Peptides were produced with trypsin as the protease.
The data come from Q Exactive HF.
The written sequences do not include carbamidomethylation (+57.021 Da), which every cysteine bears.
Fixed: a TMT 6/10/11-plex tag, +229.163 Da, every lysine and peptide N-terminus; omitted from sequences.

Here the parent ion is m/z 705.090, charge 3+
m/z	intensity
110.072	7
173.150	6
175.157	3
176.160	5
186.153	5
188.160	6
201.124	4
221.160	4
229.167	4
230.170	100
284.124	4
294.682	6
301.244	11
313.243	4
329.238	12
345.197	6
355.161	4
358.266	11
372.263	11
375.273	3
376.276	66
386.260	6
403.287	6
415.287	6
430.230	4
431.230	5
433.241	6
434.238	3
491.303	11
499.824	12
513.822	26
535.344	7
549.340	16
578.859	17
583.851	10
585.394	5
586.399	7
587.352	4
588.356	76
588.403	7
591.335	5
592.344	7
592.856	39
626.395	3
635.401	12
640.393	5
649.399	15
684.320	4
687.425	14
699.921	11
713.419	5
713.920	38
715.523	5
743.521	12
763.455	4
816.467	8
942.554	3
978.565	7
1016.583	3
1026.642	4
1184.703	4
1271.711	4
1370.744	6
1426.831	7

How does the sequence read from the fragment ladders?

With a charge of 3+, the precursor at m/z 705.090 amounts to 2112.248 Da as a neutral molecule.

y ions read from the C-terminal end; the starting point is water plus a proton (19.018):
y1 376.276: +357.258 = K(+229.16)
y2 491.303: +115.027 = D
y3 588.356: +97.053 = P
y4 687.425: +99.069 = V
y5 816.467: +129.042 = E
y7 1016.583: +200.116 = tentatively L/I + S, or T + V, order unknown
y ion 1370.744: +354.161 = a stretch that the mass alone does not identify
Spacing between the final y ion and MH+: 742.51 = tentatively K(+229.16) + R, after taking off the terminal +229.16, order unknown

Reading from the N-terminal end, the b series starts at a proton (1.007):
b1 329.238: +328.231 = V with the terminal +229.16
b2 386.260: +57.022 = G
b3 743.521: +357.261 = K(+229.16)
b ion 1026.642: +283.121 = tentatively P + W, order unknown
b ion 1184.703: +158.061 = tentatively A + S, or G + T, order unknown
b ion 1426.831: +242.128 = tentatively E + L/I, order unknown

Between the cleavages of b 1026.642 and y 1016.583, by the precursor mass: 71.04 = A
Between the cleavages of b 1184.703 and y 1016.583, by the precursor mass: 87.02 = S
Between the cleavages of b 1184.703 and y 816.467, by the precursor mass: 113.09 = L/I

From these steps alone: VGK[283.121]ASLEVPDK. I and L are not distinguished.

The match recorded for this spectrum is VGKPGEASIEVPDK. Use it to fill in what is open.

- PGE: calculated 283.117, observed 283.121
The peptide's calculated mass is 2112.240 Da.

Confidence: almost certain, 99%
Assignments:
376.276  y1
491.303  y2
588.356  y3
294.682  y3^2
687.425  y4
816.467  y5
1016.583  y7
1370.744  y11
329.238  b1
386.260  b2
743.521  b3
372.263  b3^2
1026.642  b6
513.822  b6^2
549.340  b7^2
1184.703  b8
592.856  b8^2
649.399  b9^2
1426.831  b10
713.920  b10^2
763.455  b11^2
583.851  b8-H2O^2
640.393  b9-H2O^2
301.244  a1
358.266  a2
715.523  a3
201.124  internal SI
284.124  internal PGE
355.161  internal PGEA
415.287  internal GK
230.170  tag ion